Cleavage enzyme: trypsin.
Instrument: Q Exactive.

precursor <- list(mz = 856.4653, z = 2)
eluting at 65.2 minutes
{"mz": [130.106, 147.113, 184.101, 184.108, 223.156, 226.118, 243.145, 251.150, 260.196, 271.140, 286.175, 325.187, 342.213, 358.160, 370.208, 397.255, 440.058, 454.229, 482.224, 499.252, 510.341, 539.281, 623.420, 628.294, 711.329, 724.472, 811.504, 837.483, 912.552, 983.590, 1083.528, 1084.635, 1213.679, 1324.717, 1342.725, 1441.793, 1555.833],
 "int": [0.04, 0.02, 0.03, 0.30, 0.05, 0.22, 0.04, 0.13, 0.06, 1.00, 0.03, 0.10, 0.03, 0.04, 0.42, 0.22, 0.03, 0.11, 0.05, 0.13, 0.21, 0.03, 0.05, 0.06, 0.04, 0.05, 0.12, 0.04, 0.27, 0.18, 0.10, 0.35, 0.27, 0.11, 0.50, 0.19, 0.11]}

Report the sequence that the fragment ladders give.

With a charge of 2+, the precursor at m/z 856.4653 amounts to 1710.916 Da as a neutral molecule.

Beginning at water plus a proton (19.018), read the y ions from the C-terminus:
y1 147.113: +128.095 = K
y2 260.196: +113.083 = L/I
y3 397.255: +137.059 = H
y4 510.341: +113.086 = L/I
y5 623.420: +113.079 = L/I
y6 724.472: +101.052 = T
y7 811.504: +87.032 = S
y8 912.552: +101.048 = T
y9 983.590: +71.038 = A
y10 1084.635: +101.045 = T
y11 1213.679: +129.044 = E
y12 1342.725: +129.046 = E
y13 1441.793: +99.068 = V
y14 1555.833: +114.040 = N
Spacing between the final y ion and MH+: 156.09 = V with the terminal +57.02

b series, N-terminal end first, starting from the mass of a proton (1.007):
b2 271.140: +270.133 = a gap, perhaps N + R
b3 370.208: +99.068 = V
b4 499.252: +129.044 = E
b5 628.294: +129.042 = E

So the match is [+57.0215]-VNVEETATSTILHIK, and its mass works out to 1710.915 Da. Telling L from I takes more than these masses.

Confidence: 0.90
Fragment annotation: y1 = 147.113; y2 = 260.196; y3 = 397.255; y4 = 510.341; y5 = 623.420; y6 = 724.472; y7 = 811.504; y8 = 912.552; y9 = 983.590; y10 = 1084.635; y11 = 1213.679; y12 = 1342.725; y13 = 1441.793; y14 = 1555.833; b2 = 271.140; b3 = 370.208; b4 = 499.252; b5 = 628.294; y12-H2O = 1324.717; b4-NH3 = 482.224; b6-H2O = 711.329; a2 = 243.145; a3 = 342.213; LH-CO internal = 223.156; LH internal = 251.150; VEE internal = 358.160